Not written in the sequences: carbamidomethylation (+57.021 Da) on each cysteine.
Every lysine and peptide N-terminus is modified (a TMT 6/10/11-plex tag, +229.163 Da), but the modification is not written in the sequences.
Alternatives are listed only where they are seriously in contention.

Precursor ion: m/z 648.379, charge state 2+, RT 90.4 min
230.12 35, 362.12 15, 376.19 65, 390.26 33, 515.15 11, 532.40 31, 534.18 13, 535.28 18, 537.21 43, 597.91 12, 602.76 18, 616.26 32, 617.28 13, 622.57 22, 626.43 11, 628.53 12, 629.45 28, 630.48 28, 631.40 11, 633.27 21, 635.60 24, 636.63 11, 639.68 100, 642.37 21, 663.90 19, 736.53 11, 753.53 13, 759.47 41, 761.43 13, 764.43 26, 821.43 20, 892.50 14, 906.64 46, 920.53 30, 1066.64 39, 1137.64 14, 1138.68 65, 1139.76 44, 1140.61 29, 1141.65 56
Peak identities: 376.19 y1; 532.40 y3; 759.47 y5; 906.64 y6; 390.26 b1; 537.21 b2; 764.43 b4; 821.43 b5; 920.53 b6; 629.45 y4-NH3; 362.12 a1; 892.50 a6; 639.68 p-H2O++
Likeliest peptide: CFLNGVK
Match confidence: fairly high, 95%
Not ruled out: none in contention
Intensity explained: 44% | Bonds covered: 5 of 6 | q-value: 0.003 | Protein: H(+)/Cl(-) exchange transporter 7 (CLCN7, P51798) | Residues: 211-217 | Species: Homo sapiens

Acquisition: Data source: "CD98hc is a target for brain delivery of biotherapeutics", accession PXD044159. The sample analysed here came from Homo sapiens. Enzyme used for proteolysis: trypsin. Measured on Orbitrap Fusion (CID). Fragment m/z values are accurate only to about 0.5.